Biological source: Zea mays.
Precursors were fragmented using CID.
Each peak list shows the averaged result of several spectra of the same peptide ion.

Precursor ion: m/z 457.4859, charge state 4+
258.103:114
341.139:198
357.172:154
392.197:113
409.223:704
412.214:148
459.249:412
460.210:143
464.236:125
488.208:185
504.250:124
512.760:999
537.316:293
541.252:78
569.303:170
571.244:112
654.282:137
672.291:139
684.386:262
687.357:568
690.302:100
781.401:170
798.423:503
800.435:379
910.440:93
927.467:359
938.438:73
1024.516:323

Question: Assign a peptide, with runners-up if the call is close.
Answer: VGEAMTTLPENFKPHR [99%]

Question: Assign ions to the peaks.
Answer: {"258.10": "internal-GEA", "341.14": "internal-PEN", "357.17": "b4", "392.20": "y3-17", "409.22": "y3", "460.21": "a5", "464.24": "y7^2", "488.21": "b5", "504.25": "y8-17^2", "512.76": "y8^2", "537.32": "y4", "569.30": "y9^2", "571.24": "b6-18", "672.29": "b7-18", "684.39": "y5", "690.30": "b7", "781.40": "y6-17", "798.42": "y6", "910.44": "y7-17", "927.47": "y7", "1024.52": "y8"}

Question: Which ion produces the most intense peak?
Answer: The signal at m/z 512.760 corresponds to y8^2, namely the last 8 residues (PENFKPHR), charge 2+.

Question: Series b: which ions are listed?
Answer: b4, b5 and b7.

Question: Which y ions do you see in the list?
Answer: y3, y4, y5, y6, y7, y8 and y9.